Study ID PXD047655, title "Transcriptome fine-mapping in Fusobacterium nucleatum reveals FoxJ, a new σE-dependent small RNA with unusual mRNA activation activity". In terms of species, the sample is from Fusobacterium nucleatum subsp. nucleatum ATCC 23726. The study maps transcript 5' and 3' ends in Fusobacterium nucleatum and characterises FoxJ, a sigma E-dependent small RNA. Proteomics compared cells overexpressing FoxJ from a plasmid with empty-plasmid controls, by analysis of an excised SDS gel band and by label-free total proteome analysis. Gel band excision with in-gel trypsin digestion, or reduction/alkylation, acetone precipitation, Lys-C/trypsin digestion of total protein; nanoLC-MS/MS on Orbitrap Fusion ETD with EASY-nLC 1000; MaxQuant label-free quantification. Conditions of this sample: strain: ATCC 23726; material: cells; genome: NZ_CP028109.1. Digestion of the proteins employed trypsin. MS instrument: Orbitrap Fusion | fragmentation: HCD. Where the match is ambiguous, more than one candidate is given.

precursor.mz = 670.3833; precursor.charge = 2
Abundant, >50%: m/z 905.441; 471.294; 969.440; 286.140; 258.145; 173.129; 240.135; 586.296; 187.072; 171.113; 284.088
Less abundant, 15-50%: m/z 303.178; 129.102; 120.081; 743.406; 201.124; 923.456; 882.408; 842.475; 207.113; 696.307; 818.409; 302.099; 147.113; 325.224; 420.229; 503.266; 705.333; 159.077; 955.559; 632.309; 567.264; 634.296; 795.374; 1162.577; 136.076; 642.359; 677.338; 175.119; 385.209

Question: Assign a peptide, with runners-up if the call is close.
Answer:
* GEVVLVTGNPGIGK (99%)

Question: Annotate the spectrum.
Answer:
129.10  y1-H2O
147.11  y1
159.08  a2
187.07  b2
258.15  a3
286.14  b3
385.21  b4
471.29  y5
642.36  y7
743.41  y8
842.48  y9
955.56  y10
Probably mixed in: IGSISSVEM(ox)C(cam)IK/2 at m/z 670.33, with b2 171.11, y3 420.23, y4 567.26, y5 696.31, y6 795.37, y7 882.41, y8 969.44